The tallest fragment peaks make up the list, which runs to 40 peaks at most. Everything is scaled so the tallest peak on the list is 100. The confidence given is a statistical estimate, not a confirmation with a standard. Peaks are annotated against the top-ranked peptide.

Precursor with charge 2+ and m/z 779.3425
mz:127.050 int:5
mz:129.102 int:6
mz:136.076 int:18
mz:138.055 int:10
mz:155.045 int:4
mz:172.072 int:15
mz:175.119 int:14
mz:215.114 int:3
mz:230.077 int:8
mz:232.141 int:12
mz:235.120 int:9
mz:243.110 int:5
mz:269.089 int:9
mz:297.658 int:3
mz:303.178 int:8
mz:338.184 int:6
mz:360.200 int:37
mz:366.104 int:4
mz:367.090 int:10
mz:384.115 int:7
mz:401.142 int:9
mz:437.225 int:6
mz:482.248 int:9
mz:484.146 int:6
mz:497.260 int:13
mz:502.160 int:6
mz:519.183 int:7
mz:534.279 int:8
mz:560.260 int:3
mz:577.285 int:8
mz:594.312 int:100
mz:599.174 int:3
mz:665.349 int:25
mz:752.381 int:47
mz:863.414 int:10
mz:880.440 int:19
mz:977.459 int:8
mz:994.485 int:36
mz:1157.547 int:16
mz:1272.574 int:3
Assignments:
- y1 +R, 175.12
- y2 +G, 232.14
- y3 +A, 303.18
- y4 +G, 360.20
- y5 +H, 497.26
- y6 +P, 594.31
- y7 +A, 665.35
- y8 +S, 752.38
- y9 +Q, 880.44
- y10 +N, 994.49
- y11 +Y, 1157.55
- y12 +D, 1272.57
- b2 +GN, 172.07
- b4 +ND, 401.14
- y2-NH3, 215.11
- y6-NH3, 577.29
- y9-NH3, 863.41
- y10-NH3, 977.46
- b2-NH3, 155.05
- b3-NH3, 269.09
- b4-NH3, 384.12
- internal-ND, 230.08
- internal-PH, 235.12
- internal-NQ, 243.11
- Y immonium, 136.08
Matches:
1) GNNDYNQSAPHGAGR (very strong, 99%)
Mods: none | Error: -0.8 ppm | Bond coverage: 13 of 14 | Protein: 3'-phosphate/5'-hydroxy nucleic acid ligase (TDE_0804, Q73PJ5) | Location: 289-303 | Protein's organism: Treponema denticola

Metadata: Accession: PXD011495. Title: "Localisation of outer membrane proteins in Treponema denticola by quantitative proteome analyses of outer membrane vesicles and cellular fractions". The sample was taken from Treponema denticola ATCC 35405. Protease used: trypsin. For these measurements the instrument was Q Exactive.